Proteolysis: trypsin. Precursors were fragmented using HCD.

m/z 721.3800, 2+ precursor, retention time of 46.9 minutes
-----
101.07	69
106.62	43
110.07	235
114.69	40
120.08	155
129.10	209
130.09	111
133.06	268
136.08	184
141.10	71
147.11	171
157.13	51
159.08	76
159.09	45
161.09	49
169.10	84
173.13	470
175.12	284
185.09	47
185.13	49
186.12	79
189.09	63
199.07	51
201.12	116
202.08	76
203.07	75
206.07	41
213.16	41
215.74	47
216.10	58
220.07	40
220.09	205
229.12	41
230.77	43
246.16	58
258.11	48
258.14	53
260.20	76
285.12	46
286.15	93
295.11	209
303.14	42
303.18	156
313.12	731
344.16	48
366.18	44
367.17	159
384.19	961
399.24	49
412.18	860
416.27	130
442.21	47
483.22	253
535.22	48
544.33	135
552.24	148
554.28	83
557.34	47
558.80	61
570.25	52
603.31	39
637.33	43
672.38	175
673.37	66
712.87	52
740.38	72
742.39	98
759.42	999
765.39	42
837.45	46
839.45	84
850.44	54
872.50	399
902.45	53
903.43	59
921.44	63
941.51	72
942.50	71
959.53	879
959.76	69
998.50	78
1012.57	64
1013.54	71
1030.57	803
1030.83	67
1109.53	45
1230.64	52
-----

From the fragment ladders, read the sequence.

At charge 2+, a precursor m/z of 721.3800 gives a neutral mass of 1440.745 Da.

y-ion ladder, read starting at the C-terminus, from H2O plus a proton (19.018):
y1 175.12: +156.10 = R
y2 303.18: +128.06 = Q
y3 416.27: +113.09 = L/I
y4 544.33: +128.06 = Q
y5 672.38: +128.05 = Q
y6 759.42: +87.04 = S
y7 872.50: +113.08 = L/I
y8 959.53: +87.03 = S
y9 1030.57: +71.04 = A
Remaining mass between the last y ion and MH+: 411.18 = an unread stretch

b series, read from the N-terminus, beginning at a proton (1.007):
b(n) 199.07: +198.06 = an unread stretch
b(n) 313.12: +114.05 = N
b(n) 412.18: +99.06 = V
b(n) 483.22: +71.04 = A
b(n) 570.25: +87.03 = S

These singly charged ions give only part of the sequence: [198.06 Da]NVASLSQQLQR. L stands for leucine or isoleucine, which have the same mass.

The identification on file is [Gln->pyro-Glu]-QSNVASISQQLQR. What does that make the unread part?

[Gln->pyro-Glu]-QS weighs 198.064, for the gap of 198.06.
Whole peptide: calculated 1440.732 Da, measured 1440.745.

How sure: almost certain, 99%
Marked peaks: 101.07 is Imm-Q, 159.08 is AS internal, 173.13 is SI-CO internal, 175.12 is y1, 199.07 is b2, 201.12 is SI internal, 202.08 is SN internal, 216.10 is SQ internal, 258.14 is VAS internal, 285.12 is a3, 286.15 is y2-NH3, 295.11 is b3-H2O, 303.18 is y2, 313.12 is b3, 344.16 is SQQ internal, 384.19 is a4, 399.24 is y3-NH3, 412.18 is b4, 416.27 is y3, 483.22 is b5, 544.33 is y4, 552.24 is b6-H2O, 570.25 is b6, 672.38 is y5, 742.39 is y6-NH3, 759.42 is y6, 872.50 is y7, 942.50 is y8-NH3, 959.53 is y8, 1013.54 is y9-NH3, 1030.57 is y9